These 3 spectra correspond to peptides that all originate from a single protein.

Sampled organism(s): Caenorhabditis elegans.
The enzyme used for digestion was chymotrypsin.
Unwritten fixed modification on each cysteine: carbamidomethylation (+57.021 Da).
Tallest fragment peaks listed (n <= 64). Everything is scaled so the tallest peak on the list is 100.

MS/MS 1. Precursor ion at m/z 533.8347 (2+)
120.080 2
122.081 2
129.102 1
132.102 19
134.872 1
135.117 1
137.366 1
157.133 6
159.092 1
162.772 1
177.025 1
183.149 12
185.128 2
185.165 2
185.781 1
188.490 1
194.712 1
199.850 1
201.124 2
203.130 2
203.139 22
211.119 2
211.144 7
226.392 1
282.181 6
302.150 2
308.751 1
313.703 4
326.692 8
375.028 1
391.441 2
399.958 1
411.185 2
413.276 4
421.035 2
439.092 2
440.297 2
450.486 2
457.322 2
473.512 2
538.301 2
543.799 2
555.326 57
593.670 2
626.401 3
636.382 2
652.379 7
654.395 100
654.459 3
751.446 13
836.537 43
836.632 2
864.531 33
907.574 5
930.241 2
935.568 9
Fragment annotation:
132.10  y1
183.15  internal PI-CO
185.13  y2-H2O
203.14  y2
211.12  b2-NH3
211.14  internal PI
282.18  internal PIA
413.28  y4
440.30  b4
538.30  b5-NH3
555.33  b5
626.40  a6
636.38  b6-H2O
654.40  b6
751.45  b7
836.54  a8
864.53  b8
907.57  a9
935.57  b9
Putative peptide: ARVLDVPIAL
Estimated probability: 0.99

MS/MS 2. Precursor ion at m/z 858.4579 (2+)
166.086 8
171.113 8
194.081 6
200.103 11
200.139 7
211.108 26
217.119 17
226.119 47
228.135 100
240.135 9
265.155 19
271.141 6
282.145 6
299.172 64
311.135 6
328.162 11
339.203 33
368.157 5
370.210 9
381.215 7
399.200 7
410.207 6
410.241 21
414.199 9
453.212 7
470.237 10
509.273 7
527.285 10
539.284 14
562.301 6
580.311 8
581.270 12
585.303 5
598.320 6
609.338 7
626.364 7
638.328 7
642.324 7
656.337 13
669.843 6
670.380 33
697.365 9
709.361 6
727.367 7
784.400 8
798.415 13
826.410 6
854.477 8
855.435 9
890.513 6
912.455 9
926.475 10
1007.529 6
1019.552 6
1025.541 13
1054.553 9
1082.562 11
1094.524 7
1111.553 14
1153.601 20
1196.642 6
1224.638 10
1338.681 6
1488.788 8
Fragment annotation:
166.09  y1
171.11  internal GI
200.10  internal QA
200.14  a2
211.11  b2-NH3
228.14  b2
265.16  y2
271.14  internal QAA
282.15  b3-NH3
299.17  b3
328.16  internal AQQ
370.21  b4
410.21  b5-NH3
581.27  b7-NH3
669.84  b14^2
697.37  b8
798.42  a9
826.41  b9
890.51  y8
1007.53  b11-H2O
1019.55  y9
1025.54  b11
1153.60  b12
1338.68  b14
1488.79  y15
Putative peptide: VQAAGGNVEKAQQGIVF
Estimated probability: 0.99

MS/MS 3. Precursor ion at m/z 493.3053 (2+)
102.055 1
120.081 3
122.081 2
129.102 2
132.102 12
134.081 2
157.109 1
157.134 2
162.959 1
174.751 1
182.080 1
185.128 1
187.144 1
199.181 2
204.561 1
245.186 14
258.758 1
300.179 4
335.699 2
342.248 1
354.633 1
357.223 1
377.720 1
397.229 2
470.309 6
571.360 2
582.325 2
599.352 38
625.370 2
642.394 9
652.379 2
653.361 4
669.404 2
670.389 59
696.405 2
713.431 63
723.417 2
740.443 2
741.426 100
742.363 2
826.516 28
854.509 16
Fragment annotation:
102.06  imm E
132.10  y1
157.13  internal AL-CO
185.13  internal AL
245.19  y2
300.18  b5^2
335.70  b6^2
357.22  b3
470.31  b4
571.36  a5
582.33  b5-NH3
599.35  b5
642.39  a6
652.38  b6-H2O
653.36  b6-NH3
670.39  b6
713.43  a7
723.42  b7-H2O
741.43  b7
826.52  a8
854.51  b8
Putative peptide: RSILEAALL
Estimated probability: 0.99

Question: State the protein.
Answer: ATP-dependent Clp protease ATP-binding subunit clpX-like, mitochondrial (CELE_D2030.2, P90788).

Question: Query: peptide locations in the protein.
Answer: ARVLDVPIAL (278-287), VQAAGGNVEKAQQGIVF (311-327), RSILEAALL (527-535).

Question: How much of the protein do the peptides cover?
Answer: The peptides cover 36 of the 586 residues, i.e. 6%.